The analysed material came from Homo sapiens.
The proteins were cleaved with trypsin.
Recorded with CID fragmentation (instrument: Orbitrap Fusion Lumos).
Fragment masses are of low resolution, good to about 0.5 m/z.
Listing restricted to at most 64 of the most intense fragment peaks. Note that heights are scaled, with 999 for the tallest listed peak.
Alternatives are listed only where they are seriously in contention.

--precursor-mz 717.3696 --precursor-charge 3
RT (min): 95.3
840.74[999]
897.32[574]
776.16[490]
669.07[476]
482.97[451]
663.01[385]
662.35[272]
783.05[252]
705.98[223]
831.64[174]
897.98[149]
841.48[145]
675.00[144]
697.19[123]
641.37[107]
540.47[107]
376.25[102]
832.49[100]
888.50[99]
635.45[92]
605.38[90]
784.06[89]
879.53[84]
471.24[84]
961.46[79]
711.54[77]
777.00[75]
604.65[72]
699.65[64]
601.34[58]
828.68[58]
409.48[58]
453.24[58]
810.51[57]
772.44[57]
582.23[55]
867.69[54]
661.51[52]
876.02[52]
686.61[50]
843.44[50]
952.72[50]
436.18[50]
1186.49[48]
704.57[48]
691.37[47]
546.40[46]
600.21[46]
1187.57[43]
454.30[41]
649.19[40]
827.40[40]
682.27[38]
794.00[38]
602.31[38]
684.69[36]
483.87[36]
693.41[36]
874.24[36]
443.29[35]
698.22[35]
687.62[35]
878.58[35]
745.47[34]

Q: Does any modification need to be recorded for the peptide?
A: Yep: a TMT 6/10/11-plex tag on K17.

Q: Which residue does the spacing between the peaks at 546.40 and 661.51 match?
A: The spacing of 115.11 matches aspartate (D), whose residue mass is 115.03.

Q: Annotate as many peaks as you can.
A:
376.25: y1
546.40: y3
661.51: y4
482.97: y6^2
540.47: y7^2
662.35: y9^2
776.16: y11^2
840.74: y12^2
897.32: y13^2
641.37: y14^3
675.00: y15^3
471.24: b5
600.21: b6
827.40: b8
1186.49: b11
745.47: b13^2
453.24: b5-18
697.19: b7-17
831.64: b15^2 or y12-18^2
698.22: b7-17+i
1187.57: b11+i

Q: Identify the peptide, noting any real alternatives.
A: AGTQIENIDEDFRDGLK(+229.16)
Chance of being right: 99%